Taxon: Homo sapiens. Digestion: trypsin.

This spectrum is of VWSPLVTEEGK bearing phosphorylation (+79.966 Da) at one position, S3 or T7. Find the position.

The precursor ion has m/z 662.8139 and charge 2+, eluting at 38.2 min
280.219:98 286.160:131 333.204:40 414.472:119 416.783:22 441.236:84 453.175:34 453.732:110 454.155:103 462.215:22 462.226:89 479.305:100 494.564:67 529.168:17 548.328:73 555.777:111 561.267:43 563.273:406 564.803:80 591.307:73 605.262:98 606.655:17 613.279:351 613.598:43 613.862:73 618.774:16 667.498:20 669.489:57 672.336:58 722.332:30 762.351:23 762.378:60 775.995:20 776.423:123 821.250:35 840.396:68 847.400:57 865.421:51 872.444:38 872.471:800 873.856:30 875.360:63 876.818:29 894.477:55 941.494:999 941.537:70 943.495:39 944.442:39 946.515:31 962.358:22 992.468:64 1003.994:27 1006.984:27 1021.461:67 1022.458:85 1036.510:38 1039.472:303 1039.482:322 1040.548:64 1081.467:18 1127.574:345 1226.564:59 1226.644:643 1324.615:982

Ion(s) y5 at 563.273, b6 at 762.351 and y8 at 872.471: match for S3, no match for T7. Modification site S3, peptide VWS[+79.9663]PLVTEEGK.

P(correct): 0.99
Fragment ions:
286.160: b2
462.215: y4
563.273: y5
613.279: y10²⁺
762.351: b6
872.471: y8
894.477: b8-H3PO4
941.494: y9-H3PO4
992.468: b8
1021.461: y9-H2O
1022.458: y9-NH3
1039.472: y9
1127.574: y10-H3PO4
1324.615: precursor